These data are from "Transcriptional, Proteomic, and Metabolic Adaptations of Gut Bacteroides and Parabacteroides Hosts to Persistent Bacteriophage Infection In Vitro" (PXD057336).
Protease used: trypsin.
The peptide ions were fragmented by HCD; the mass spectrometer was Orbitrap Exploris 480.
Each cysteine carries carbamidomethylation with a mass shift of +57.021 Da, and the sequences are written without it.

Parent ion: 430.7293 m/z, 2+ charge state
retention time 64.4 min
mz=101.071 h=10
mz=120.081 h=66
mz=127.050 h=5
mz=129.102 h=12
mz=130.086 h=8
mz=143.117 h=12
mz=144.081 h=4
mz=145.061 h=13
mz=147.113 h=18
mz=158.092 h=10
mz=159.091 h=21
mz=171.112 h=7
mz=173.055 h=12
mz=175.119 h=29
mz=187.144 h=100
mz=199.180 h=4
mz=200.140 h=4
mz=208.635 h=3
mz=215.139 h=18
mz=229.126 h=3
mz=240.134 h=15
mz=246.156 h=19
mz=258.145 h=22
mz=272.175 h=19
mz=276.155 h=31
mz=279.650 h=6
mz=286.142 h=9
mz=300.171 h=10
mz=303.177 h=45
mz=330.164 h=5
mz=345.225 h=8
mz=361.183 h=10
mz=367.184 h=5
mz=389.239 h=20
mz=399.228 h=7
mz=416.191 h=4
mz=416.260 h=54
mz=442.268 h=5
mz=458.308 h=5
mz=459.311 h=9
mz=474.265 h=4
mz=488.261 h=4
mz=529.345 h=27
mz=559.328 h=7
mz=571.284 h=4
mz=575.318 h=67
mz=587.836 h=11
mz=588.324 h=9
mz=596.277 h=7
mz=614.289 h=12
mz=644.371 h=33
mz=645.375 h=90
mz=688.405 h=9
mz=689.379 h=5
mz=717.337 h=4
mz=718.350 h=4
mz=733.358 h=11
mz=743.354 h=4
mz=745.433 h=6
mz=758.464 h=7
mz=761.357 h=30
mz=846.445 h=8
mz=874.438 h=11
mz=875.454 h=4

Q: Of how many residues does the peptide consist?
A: The peptide has 7 residues.

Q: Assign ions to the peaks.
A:
| m/z | ion |
|---|---|
| 147.113 | y1 +K |
| 276.155 | y2 +E |
| 389.239 | y3 +I |
| 575.318 | y4 +W |
| 688.405 | y5 +I |
| 173.055 | b2 +DG |
| 286.142 | b3 +I |
| 129.102 | y1-H2O |
| 130.086 | y1-NH3 |
| 279.650 | y4-NH3++ |
| 145.061 | a2 |
| 258.145 | a3 |
| 159.091 | imm(W) |

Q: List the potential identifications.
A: DGIWIEK - 99%
Probably mixed in: TLDALGLR [z=2] - y1 175.119, b2 215.139, b3 330.164, y3 345.225, y4 458.308, y5 529.345, y6 644.371